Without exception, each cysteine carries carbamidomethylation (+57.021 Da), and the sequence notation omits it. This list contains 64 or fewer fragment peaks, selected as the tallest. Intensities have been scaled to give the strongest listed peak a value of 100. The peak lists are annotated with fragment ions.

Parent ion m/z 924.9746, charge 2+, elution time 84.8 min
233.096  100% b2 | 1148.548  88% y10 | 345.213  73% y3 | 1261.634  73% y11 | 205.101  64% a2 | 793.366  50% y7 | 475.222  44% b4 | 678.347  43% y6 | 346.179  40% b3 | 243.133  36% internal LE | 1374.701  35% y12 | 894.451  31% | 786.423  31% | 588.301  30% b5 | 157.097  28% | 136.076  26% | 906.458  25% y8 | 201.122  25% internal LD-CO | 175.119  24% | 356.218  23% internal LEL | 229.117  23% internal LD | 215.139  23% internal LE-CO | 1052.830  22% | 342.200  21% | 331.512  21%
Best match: TMLELLNQLDGFEPTK
Probability correct: 99%
Alternatives: -
Mods: none | Calculated monoisotopic mass: 1847.9339 Da | Share of listed intensity explained: 80% | Backbone bonds with an ion: 9 of 15 | Protein: 26S proteasome regulatory subunit 8 homolog (ASPBRDRAFT_114682, A0A1L9UYZ9) | Location: 255-270 | Precursor neutral mass: 1847.935 Da

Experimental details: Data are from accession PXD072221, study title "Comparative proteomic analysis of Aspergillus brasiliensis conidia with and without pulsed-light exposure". Sample organism: Aspergillus brasiliensis CBS 101740. Digest: trypsin. Which instrument? Q Exactive HF.